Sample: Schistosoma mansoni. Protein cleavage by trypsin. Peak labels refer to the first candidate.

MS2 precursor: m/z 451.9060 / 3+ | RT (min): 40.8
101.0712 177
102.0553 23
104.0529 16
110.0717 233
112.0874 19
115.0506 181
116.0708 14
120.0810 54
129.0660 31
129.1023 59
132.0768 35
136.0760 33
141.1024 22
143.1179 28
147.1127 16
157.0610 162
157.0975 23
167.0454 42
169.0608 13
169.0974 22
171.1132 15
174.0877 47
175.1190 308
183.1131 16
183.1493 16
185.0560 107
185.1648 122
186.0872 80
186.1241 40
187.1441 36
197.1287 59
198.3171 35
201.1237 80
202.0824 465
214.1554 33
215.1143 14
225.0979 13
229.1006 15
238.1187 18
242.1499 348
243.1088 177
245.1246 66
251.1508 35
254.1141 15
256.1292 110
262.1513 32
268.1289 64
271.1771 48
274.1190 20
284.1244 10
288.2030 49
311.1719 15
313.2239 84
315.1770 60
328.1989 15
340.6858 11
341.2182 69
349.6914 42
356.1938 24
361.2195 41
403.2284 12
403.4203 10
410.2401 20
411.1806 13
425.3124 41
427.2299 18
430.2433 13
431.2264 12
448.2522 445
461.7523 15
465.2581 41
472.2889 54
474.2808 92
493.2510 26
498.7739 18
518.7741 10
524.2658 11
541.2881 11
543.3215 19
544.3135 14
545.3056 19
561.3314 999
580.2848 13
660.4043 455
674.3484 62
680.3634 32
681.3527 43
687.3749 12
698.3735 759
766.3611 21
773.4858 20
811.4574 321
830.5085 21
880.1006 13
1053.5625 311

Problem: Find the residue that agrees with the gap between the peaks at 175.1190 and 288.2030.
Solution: The separation is 113.0840, consistent with leucine or isoleucine (L/I) at residue mass 113.0841.

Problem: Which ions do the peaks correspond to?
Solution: 175.1190 is y1; 288.2030 is y2; 474.2808 is y3; 698.3735 is y5; 349.6914 is y5++; 811.4574 is y6; 498.7739 is y8++; 1053.5625 is y9; 202.0824 is b2; 271.1771 is y2-NH3; 680.3634 is y5-H2O; 681.3527 is y5-NH3; 340.6858 is y5-H2O++; 461.7523 is y7-NH3++; 518.7741 is y9-NH3++; 185.0560 is b2-NH3; 284.1244 is b3-NH3; 174.0877 is a2; 243.1088 is GGQ internal; 356.1938 is GGQL internal; 411.1806 is HSW internal; 524.2658 is LHSW internal; 101.0712 is imm Q; 110.0717 is imm H; 112.0874 is imm R-NH3

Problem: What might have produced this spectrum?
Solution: SNVGGQLHSWIR (99%)
Likely interfering peptide: AGLVISVSR, charge 2, m/z 451.28; its peaks: 129.0660 is b2; 242.1499 is b3; 262.1513 is y2; 341.2182 is b4; 361.2195 is y3; 448.2522 is y4; 660.4043 is y6; 773.4858 is y7; 830.5085 is y8